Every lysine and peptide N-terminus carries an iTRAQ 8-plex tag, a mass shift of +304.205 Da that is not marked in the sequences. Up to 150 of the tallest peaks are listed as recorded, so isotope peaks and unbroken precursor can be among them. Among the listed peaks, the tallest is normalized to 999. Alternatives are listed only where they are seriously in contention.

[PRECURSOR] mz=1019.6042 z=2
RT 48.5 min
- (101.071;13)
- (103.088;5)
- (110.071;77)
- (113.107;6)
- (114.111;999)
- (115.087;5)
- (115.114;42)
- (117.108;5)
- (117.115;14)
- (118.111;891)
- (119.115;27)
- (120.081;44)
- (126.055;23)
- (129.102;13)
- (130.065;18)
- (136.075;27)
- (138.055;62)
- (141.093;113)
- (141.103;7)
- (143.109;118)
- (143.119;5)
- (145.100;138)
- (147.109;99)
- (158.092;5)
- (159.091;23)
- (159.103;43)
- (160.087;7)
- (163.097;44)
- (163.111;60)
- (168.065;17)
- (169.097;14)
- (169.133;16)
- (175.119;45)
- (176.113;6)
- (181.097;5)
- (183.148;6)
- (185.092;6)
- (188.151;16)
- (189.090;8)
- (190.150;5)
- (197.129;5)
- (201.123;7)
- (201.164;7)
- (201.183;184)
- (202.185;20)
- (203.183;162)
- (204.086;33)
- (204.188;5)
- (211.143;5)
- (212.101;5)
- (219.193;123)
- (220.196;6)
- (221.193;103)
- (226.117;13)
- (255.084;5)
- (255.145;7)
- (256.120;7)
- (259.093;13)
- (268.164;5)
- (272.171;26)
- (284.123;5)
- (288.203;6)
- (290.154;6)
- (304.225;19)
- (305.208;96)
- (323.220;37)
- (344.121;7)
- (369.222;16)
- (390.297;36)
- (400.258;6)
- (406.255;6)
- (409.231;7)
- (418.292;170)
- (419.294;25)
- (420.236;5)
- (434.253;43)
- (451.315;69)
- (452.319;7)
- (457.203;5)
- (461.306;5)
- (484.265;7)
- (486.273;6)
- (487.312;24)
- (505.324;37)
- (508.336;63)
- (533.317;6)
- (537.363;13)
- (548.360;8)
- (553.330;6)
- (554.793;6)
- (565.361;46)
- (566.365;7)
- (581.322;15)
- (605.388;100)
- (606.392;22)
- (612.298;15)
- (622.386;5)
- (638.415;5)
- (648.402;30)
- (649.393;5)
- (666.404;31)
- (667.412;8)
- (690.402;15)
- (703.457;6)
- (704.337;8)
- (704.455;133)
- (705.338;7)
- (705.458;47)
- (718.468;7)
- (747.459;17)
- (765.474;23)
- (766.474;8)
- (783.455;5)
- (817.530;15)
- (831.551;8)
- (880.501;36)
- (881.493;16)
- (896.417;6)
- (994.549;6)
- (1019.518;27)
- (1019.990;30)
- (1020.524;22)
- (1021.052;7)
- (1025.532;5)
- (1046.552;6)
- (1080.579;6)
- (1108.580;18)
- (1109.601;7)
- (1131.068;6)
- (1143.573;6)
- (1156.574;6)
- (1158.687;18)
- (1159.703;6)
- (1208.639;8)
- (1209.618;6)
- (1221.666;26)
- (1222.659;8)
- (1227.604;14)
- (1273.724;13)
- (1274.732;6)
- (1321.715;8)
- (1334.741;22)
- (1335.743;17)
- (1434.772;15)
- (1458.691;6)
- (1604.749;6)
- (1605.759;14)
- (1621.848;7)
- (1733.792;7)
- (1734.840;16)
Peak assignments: 451.315 y_1 +K | 508.336 y_2 +G | 704.455 y_4 +PV | 817.530 y_5 +L | 1158.687 y_8 +NNL | 1273.724 y_9 +D | 418.292 b_1 +I | 565.361 b_2 +F | 666.404 b_3 +T | 765.474 b_4 +V | 880.501 b_5 +D | 994.549 b_6 +N | 1108.580 b_7 +N | 1221.666 b_8 +L | 1334.741 b_9 +L | 648.402 b_3-H2O | 747.459 b_4-H2O | 390.297 a_1 | 537.363 a_2 | 638.415 a_3 | 457.203 int. DNNL | 305.208 tag ion | 113.107 reporter ion | 114.111 reporter ion | 115.114 reporter ion | 117.108 reporter ion | 117.115 reporter ion | 118.111 reporter ion | 119.115 reporter ion | 419.294 b_1 13C | 452.319 y_1 13C | 566.365 b_2 13C | 667.412 b_3 13C | 705.458 y_4 13C | 766.474 b_4 13C | 1222.659 b_8 13C | 1274.732 y_9 13C | 1335.743 b_9 13C
Best match: IFTVDNNLLPVGK
ID confidence: 98%
Modified residues: only the fixed ones | Error: -7.1 ppm | Bond coverage: 11 of 12 | Order not fixed by the main ion series: P10-V11

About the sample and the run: The study asks how obesity changes the protein cargo of circulating small extracellular vesicles (sEVs) and how this affects breast cancer. Plasma sEVs from C57BL/6 mice fed a high fat diet or a matched control diet (4 female and 4 male each) were profiled by iTRAQ 8-plex quantitative proteomics, with all groups pooled into one labelled mixture. Plasma/serum diluted in PBS, differential centrifugation, ultracentrifugation at 160,000 x g with 0.22 µm filtration to isolate sEVs; trypsin digestion, iTRAQ 8-plex labelling, two-dimensional LC, Q Exactive Orbitrap DDA top 20. The sample: organism: Mus musculus; strain: C57BL/6; material: circulating small extracellular vesicles from blood; extract: ultracentrifugation-purified small extracellular vesicles, tryptic peptides; diet: control diet and high fat diet samples mixed (iTRAQ). The proteins were cleaved with trypsin. The mass spectrometer was Q Exactive.